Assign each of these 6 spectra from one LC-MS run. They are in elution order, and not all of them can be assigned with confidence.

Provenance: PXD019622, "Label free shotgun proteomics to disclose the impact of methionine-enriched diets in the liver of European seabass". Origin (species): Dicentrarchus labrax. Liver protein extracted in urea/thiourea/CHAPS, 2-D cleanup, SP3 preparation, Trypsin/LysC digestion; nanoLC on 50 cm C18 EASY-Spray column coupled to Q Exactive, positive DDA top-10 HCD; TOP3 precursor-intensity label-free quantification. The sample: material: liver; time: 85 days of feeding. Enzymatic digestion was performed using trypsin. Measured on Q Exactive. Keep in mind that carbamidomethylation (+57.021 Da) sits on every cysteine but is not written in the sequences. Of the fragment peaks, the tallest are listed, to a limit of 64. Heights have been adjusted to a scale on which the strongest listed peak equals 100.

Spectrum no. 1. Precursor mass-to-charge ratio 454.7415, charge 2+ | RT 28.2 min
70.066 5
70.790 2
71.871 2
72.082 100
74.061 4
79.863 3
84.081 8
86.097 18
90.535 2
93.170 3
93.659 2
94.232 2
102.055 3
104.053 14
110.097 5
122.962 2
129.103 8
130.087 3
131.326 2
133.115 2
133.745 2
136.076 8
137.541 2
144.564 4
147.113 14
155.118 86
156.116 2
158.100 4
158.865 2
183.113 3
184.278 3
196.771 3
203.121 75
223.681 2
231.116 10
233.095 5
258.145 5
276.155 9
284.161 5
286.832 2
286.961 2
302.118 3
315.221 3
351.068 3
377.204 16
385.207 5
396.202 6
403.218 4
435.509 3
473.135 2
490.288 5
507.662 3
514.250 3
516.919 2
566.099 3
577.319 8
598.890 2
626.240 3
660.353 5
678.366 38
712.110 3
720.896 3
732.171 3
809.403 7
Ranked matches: no reliable match

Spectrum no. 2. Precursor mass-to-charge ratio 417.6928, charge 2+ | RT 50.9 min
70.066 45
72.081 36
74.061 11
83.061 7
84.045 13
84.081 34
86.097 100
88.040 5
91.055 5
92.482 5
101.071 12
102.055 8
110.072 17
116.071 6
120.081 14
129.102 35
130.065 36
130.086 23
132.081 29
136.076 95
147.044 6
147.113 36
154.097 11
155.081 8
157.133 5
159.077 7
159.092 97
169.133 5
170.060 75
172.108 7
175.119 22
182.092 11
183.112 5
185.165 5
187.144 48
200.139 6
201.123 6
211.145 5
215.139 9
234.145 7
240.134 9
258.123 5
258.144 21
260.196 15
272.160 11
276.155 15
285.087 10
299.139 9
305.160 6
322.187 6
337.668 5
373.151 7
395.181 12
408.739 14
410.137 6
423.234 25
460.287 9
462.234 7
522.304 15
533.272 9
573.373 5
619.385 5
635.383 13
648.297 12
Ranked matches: unassigned

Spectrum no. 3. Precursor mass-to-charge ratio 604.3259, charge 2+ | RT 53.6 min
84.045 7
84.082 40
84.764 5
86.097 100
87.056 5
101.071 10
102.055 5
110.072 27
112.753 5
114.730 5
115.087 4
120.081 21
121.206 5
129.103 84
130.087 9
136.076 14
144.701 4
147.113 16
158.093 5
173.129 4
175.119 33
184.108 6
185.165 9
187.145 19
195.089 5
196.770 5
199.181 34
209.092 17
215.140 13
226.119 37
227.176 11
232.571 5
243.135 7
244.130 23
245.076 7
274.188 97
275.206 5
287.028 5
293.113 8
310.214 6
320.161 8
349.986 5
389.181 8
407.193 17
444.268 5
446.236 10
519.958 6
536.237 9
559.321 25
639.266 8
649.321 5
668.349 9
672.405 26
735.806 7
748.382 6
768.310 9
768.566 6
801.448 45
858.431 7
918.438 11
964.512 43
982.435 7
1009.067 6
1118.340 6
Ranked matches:
* TEFGTLRLDR (0.25)
* anything else (0.75)
What each peak is: imm(E-18) = 84.045; imm(L/I) = 86.097; imm(E) = 102.055; imm(F) = 120.081; y1-17 = 158.093; y1 = 175.119; b5 = 536.237; b6 = 649.321

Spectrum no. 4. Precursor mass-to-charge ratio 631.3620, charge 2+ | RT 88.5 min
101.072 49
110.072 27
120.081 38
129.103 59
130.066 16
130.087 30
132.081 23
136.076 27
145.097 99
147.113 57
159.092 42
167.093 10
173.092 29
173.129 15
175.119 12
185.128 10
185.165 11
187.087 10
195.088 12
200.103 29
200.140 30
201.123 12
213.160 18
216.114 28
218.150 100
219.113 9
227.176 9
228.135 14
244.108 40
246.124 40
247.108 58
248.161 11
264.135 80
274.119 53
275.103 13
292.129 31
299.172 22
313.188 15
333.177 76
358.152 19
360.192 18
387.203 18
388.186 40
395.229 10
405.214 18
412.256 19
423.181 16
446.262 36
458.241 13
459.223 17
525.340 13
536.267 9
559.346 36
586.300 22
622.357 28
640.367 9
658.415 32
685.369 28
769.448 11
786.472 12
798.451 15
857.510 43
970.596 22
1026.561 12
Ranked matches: no peptide assigned

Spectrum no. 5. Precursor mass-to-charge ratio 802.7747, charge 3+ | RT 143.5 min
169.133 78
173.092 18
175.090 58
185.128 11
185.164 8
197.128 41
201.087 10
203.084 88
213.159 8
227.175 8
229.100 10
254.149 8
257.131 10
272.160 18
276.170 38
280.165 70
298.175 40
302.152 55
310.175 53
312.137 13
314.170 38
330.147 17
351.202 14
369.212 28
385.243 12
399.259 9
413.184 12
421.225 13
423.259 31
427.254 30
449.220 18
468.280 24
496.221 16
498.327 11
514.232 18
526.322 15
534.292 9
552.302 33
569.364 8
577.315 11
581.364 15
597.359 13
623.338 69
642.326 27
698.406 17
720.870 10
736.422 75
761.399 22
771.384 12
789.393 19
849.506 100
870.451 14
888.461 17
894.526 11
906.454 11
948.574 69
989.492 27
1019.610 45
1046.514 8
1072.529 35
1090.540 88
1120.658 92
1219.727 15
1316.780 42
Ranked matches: unidentified

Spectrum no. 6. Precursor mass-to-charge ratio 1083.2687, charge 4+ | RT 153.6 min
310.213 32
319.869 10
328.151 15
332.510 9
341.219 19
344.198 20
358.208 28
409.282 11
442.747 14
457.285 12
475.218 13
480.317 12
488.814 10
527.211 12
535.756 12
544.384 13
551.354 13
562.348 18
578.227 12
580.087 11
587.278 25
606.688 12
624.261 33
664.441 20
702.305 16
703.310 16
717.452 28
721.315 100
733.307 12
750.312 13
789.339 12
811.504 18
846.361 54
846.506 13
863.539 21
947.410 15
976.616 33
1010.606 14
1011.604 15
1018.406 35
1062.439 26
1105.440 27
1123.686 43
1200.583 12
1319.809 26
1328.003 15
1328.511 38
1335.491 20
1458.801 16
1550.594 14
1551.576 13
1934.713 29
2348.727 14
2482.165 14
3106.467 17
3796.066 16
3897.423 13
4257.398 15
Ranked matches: no reliable match